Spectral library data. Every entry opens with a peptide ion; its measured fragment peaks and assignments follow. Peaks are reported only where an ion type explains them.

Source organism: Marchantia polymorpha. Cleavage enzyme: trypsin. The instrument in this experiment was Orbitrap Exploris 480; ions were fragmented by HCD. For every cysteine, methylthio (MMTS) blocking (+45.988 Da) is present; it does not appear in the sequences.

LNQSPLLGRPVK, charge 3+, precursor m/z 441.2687
(129.102 166) y(1)-H2O
(130.086 156) y(1)-NH3
(147.113 191) y(1)
(157.097 164) internal SP-CO
(183.149 315) internal PL-CO
(185.092 133) internal SP
(188.103 90) internal QS-CO
(198.087 137) internal QS-H2O
(200.139 94) a(2)
(211.107 178) b(2)-NH3
(211.144 187) internal PL
(216.097 96) internal QS
(228.134 189) b(2)
(243.108 297) internal NQ
(278.681 58) y(5) 2+
(298.176 72) internal SPL
(327.213 60) internal LGR
(330.140 87) internal NQS
(335.223 76) y(6) 2+
(343.234 91) y(3)
(391.765 63) y(7) 2+
(483.807 167) y(9) 2+
(537.349 79) internal PLLGR
(538.831 91) y(10)-H2O 2+
(539.326 198) y(5)-NH3
(556.355 763) y(5)
(596.345 51) y(11)-NH3 2+
(604.859 62) y(11) 2+
(652.415 55) y(6)-NH3
(669.439 856) y(6)
(782.523 438) y(7)
(862.550 48) y(8)-NH3
(879.576 1000) y(8)
(966.608 301) y(9)
Assignment confidence: near certain

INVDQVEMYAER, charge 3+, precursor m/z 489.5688
(136.076 423) immonium Y
(158.092 114) y(1)-NH3
(175.119 457) y(1)
(200.139 214) a(2)
(228.134 473) b(2)
(327.201 162) b(3)
(375.198 457) y(3)
(442.228 187) b(4)
(538.260 747) y(4)
(553.263 133) b(5)-NH3
(570.290 207) b(5)
(669.300 1000) y(5)
(780.331 274) y(6)-H2O
(798.337 526) y(6)
Assignment confidence: near certain

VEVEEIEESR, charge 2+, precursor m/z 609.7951
(175.119 187) y(1)
(201.123 714) a(2)
(211.107 38) b(2)-H2O
(215.138 41) internal EI-CO
(229.118 1000) b(2)
(243.134 82) internal EI
(259.092 80) internal EE
(262.151 170) y(2)
(328.186 67) b(3)
(358.160 88) internal EVE
(391.192 110) y(3)
(520.235 202) y(4)
(633.319 275) y(5)
(744.345 62) y(6)-H2O
(762.360 447) y(6)
(873.393 107) y(7)-H2O
(891.403 706) y(7)
(990.472 755) y(8)
(1101.504 78) y(9)-H2O
(1119.515 152) y(9)
Assignment confidence: near certain

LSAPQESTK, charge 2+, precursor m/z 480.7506
(129.102 391) y(1)-H2O
(130.086 177) y(1)-NH3
(141.102 191) internal AP-CO
(147.112 237) y(1)
(169.097 172) internal AP
(173.128 259) a(2)
(183.112 536) b(2)-H2O
(201.123 215) b(2)
(226.118 166) internal PQ
(248.160 93) y(2)
(254.149 130) b(3)-H2O
(297.155 42) internal APQ
(335.192 115) y(3)
(336.663 54) y(6)-NH3 2+
(345.176 539) y(6) 2+
(355.161 158) internal PQE
(380.696 59) y(7) 2+
(446.224 59) y(4)-H2O
(464.234 141) y(4)
(575.267 69) y(5)-NH3
(592.292 134) y(5)
(671.337 79) y(6)-H2O
(689.344 1000) y(6)
(760.381 332) y(7)
(829.403 42) y(8)-H2O
(847.413 454) y(8)
Assignment confidence: near certain